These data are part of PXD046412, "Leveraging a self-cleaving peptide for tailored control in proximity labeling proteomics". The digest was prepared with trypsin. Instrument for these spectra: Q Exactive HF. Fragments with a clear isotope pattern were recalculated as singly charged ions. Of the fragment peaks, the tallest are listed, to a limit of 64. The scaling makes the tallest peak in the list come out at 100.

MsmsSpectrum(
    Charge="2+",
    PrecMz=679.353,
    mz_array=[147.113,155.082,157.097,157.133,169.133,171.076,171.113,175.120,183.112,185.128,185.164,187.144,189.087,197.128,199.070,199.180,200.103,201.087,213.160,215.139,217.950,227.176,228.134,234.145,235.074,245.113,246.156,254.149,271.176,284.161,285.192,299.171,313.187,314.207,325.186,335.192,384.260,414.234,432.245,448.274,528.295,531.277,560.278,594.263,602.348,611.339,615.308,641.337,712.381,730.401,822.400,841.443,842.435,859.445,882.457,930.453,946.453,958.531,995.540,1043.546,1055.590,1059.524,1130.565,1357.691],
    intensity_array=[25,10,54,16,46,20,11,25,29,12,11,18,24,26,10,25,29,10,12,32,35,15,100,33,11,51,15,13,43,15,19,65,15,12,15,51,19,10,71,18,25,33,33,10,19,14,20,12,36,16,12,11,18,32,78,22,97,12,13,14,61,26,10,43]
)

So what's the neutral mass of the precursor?
Neutral mass = 2 × (m/z − 1.00728) = 1356.691 Da.

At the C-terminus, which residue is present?
The residue is lysine (K).

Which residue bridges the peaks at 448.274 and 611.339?
Measured gap 163.065 versus residue mass 163.063: a match to tyrosine (Y).

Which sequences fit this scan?
VGAAISM(+15.99)TYITSK 0.99

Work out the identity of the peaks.
147.113 (y1) | 234.145 (y2) | 335.192 (y3) | 448.274 (y4) | 611.339 (y5) | 712.381 (y6) | 946.453 (y8) | 1130.565 (y10) | 157.097 (b2) | 228.134 (b3) | 299.171 (b4) | 882.457 (y8-CH4SO) | 995.540 (y9-CH4SO) | 271.176 (a4) | 200.103 (GAA internal) | 313.187 (GAAI internal)

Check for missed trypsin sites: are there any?
Missed cleavages: none.